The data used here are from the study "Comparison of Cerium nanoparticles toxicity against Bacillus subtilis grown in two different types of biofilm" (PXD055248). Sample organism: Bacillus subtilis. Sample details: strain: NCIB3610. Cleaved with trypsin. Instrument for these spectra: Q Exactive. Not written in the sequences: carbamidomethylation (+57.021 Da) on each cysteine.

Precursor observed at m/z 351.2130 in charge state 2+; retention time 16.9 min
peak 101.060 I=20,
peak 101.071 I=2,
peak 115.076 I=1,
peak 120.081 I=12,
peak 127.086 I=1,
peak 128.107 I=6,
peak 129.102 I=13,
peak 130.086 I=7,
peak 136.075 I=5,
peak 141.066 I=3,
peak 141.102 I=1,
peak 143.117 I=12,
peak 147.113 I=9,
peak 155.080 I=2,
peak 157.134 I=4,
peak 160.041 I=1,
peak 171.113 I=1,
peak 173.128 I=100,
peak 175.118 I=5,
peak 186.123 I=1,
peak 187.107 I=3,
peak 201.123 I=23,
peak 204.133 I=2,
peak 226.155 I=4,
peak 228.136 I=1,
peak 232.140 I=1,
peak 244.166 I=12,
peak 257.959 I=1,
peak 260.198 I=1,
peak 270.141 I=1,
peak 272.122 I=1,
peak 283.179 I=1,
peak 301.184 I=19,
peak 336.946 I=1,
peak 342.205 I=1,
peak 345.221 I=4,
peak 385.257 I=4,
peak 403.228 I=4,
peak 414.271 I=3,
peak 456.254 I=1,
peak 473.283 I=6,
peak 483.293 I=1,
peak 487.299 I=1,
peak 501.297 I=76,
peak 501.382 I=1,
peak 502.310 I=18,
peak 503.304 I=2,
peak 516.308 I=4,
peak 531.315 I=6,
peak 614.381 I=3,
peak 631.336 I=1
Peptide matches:
#1 SISLGPK (confidence 95%)
PTMs: none
Calculated monoisotopic mass: 700.4119 Da
Matched intensity: 70%
Cleavages seen: 6 of 6
Protein: Spore coat protein B (cotB, P07789)
Protein positions: 220-226
Peak identities:
127.086  internal GP-CO
129.102  y1-H2O
130.086  y1-NH3
143.117  internal LG-CO
147.113  y1
155.080  internal GP
171.113  internal LG
173.128  a2
201.123  b2
226.155  y2-H2O
244.166  y2
270.141  b3-H2O
283.179  y3-H2O
301.184  y3
342.205  parent-H2O++
414.271  y4
483.293  y5-H2O
501.297  y5
614.381  y6